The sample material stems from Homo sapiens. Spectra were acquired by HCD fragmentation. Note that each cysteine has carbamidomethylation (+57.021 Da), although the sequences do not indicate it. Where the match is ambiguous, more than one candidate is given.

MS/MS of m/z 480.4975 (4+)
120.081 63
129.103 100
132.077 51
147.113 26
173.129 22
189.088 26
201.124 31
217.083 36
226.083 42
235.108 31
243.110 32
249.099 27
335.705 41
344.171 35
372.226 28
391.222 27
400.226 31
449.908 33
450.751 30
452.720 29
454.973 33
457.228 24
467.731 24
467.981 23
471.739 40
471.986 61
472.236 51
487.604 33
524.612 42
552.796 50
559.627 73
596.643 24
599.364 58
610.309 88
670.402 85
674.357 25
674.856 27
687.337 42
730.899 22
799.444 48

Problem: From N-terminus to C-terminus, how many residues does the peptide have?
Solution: The peptide has 17 residues.

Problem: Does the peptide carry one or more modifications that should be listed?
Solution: Negative.

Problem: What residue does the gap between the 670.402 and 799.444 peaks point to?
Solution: The gap amounts to 129.042; the matching residue is glutamate (E) at residue mass 129.043.

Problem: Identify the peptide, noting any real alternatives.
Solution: NQSELKDFGTEAARPQK
Estimated probability: 0.99

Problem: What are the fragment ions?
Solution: 147.113 = y1 +K; 372.226 = y3 +PQ; 599.364 = y5 +AR; 670.402 = y6 +A; 335.705 = y6(2+); 799.444 = y7 +E; 400.226 = y7(2+); 450.751 = y8(2+) +T; 552.796 = y10(2+) +FG; 610.309 = y11(2+) +D; 674.357 = y12(2+) +K; 449.908 = y12(3+); 730.899 = y13(2+) +L; 487.604 = y13(3+); 559.627 = y15(3+) +SE; 243.110 = b2 +NQ; 129.103 = y1-H2O; 391.222 = y7-H2O(2+); 226.083 = b2-NH3; 189.088 = internal SE-CO; 217.083 = internal SE; 120.081 = Imm-F; 674.856 = y12(2+) isotope

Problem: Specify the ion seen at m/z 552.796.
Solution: m/z 552.796 is y10(2+): the last 10 residues (FGTEAARPQK), charge 2+.

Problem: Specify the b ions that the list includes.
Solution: b2.